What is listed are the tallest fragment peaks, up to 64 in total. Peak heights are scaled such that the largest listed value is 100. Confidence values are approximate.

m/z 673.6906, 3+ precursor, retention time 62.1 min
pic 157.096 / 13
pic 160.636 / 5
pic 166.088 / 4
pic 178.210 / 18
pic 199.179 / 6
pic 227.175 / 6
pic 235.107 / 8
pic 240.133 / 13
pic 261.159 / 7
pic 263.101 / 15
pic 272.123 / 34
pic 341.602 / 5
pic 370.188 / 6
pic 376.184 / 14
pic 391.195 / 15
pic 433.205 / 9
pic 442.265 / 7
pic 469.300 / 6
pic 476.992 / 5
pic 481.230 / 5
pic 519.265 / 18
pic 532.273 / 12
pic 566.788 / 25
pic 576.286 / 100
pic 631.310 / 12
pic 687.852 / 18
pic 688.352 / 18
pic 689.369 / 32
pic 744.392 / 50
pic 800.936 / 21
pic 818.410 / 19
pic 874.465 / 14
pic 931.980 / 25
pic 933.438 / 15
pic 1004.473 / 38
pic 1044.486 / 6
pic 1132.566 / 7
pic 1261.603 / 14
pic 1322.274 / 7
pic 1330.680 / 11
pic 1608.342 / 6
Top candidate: GVDFLILEKADEIGGTWR
Posterior probability: 99%
Runners-up: none
Modifications: none
Molecular formula: C92H143N23O28
Monoisotopic mass: 2018.0473 Da
Matched intensity: 85%
Cleavages seen: 13 of 17
Measured neutral mass: 2018.050 Da
Ion assignments:
* 157.096 = b2
* 199.179 = LI-CO internal
* 227.175 = LI internal
* 235.107 = DF-CO internal
* 261.159 = FL internal
* 263.101 = DF internal
* 272.123 = b3
* 376.184 = DFL internal
* 442.265 = LEKA internal
* 469.300 = LILE internal
* 519.265 = y4
* 532.273 = b5
* 566.788 = y10²⁺
* 576.286 = y5
* 631.310 = y11²⁺
* 687.852 = y12²⁺
* 688.352 = y12²⁺ iso1
* 689.369 = y6
* 744.392 = y13²⁺
* 800.936 = y14²⁺
* 818.410 = y7
* 874.465 = y15²⁺
* 931.980 = y16²⁺
* 933.438 = y8
* 1004.473 = y9
* 1132.566 = y10
* 1261.603 = y11
* 1330.680 = b12

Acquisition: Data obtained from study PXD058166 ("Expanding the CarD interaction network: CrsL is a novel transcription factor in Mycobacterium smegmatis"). Taxon: Mycolicibacterium smegmatis. Sample conditions: material: cells; genotype: CarD-FLAG; treatment: anhydrotetracycline induction; dose: 1 ng/mL anhydrotetracycline; time: stationary phase (24 h); medium: Middlebrook 7H9 with 0.2% glycerol and 0.05% Tween 80; extract: anti-FLAG immunoprecipitation eluate. Protein cleavage by trypsin. The peptide ions were fragmented by HCD; the mass spectrometer was Orbitrap Fusion Lumos.